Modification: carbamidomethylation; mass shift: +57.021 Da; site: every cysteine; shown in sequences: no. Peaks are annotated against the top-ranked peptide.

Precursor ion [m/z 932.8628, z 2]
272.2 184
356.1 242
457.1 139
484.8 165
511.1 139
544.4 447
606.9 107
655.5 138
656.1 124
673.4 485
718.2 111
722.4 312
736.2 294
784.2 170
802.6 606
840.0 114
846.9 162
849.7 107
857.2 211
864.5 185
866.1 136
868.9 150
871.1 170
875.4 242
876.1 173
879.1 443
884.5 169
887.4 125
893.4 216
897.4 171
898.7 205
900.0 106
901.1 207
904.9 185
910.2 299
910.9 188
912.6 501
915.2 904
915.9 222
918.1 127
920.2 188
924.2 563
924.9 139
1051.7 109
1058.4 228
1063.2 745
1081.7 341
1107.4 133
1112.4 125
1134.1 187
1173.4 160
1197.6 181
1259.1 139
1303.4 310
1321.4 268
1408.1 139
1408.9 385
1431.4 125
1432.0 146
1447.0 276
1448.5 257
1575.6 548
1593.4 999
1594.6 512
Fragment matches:
272.2	y_2
457.1	y_4
544.4	y_5
673.4	y_6
802.6	y_7
1058.4	y_11
1173.4	y_12
864.5	b_7
1063.2	b_10
1321.4	b_12
1593.4	b_15
1303.4	b_12-H2O
1575.6	b_15-H2O
924.2	precursor-H2O^2
1594.6	b_15 13C
Best match: [Acetyl]-M[Oxidation]DEEEDGAGAEESGQPR 99%
Mods: acetylation on the N-terminus and oxidation on M1 | Formula: C71H109N21O36S | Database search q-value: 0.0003 | Observed mass: 1863.711 Da

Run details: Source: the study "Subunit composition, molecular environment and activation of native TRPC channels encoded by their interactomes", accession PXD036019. The study's record names Mus musculus and Rattus norvegicus. Conditions of this sample: material: brain plasma membrane-enriched fraction; extract: solubilised in ComplexioLyte CL-91. Digest: trypsin. The fragment scans are low resolution (about ±0.5 m/z).